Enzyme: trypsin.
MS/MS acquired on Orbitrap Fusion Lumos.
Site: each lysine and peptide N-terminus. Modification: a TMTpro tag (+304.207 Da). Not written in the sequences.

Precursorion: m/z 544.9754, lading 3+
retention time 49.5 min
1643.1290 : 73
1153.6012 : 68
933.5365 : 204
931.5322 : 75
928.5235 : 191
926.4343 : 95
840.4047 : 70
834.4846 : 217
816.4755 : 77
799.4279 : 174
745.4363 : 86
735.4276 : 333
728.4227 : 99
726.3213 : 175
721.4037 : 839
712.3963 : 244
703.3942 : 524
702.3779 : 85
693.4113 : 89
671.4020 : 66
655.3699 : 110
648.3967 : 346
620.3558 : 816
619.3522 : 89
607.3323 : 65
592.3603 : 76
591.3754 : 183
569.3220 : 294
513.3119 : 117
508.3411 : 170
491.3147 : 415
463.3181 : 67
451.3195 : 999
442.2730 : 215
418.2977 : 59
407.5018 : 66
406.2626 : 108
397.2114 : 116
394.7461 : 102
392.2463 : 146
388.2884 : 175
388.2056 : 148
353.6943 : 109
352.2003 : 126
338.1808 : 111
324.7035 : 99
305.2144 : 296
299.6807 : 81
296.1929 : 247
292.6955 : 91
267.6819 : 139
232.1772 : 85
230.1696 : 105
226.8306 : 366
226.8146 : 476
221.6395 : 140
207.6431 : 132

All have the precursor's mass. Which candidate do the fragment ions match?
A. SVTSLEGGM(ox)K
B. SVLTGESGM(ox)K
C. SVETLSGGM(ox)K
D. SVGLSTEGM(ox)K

Candidate C. The b and y ions that match come to 7 for A, 5 for B, 10 for C and 5 for D.

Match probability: 99%
Ions assigned: {"y2-CH4SO++": 267.6819, "y2++": 299.6807, "whole tag": 305.2144, "b1": 392.2463, "y1": 451.3195, "a2": 463.3181, "b2": 491.3147, "y3-CH4SO": 591.3754, "a3": 592.3603, "b3": 620.3558, "y4-CH4SO": 648.3967, "y3": 655.3699, "a4": 693.4113, "b4-H2O": 703.3942, "y4": 712.3963, "b4": 721.4037, "y5-CH4SO": 735.4276, "y5": 799.4279, "b5-H2O": 816.4755, "b5": 834.4846}